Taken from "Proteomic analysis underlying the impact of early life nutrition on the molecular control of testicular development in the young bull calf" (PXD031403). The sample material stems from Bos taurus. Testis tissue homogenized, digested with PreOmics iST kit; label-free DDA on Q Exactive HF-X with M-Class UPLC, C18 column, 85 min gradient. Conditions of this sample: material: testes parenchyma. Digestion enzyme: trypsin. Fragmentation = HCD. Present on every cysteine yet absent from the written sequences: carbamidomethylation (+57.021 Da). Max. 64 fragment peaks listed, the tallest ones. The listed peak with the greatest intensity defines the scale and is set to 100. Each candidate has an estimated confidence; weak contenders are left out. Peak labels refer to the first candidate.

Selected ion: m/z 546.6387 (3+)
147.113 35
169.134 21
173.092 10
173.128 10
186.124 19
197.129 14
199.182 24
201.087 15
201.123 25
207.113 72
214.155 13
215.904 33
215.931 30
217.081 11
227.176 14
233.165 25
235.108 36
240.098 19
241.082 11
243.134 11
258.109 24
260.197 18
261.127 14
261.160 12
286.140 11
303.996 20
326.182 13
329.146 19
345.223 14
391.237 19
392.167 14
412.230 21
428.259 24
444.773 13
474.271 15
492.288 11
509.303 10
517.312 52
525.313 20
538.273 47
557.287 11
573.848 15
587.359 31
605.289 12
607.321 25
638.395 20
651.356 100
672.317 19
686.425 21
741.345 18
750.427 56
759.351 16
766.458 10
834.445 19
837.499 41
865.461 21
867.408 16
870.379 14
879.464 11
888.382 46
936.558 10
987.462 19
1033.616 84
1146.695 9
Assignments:
147.113,y1 +K
412.230,y3 +HQ
525.313,y4 +I
638.395,y5 +I
766.458,y6 +Q
837.499,y7 +A
936.558,y8 +V
1033.616,y9 +P
517.312,y9^2
1146.695,y10 +L
573.848,y10^2
235.108,b2 +YA
605.289,b5 +EQL
207.113,a2
329.146,internal AEQ
509.303,internal PVAQI
Peptide candidates:
1) YAEQLPVAQIIHQK, probability 99%
Molecular formula: C75H120N20O21
Monoisotopic mass: 1636.8937 Da
Organism: Bos taurus
Measured neutral mass: 1636.894 Da
Stretches of unproven order: Y1-A2, E3-Q4, H12-Q13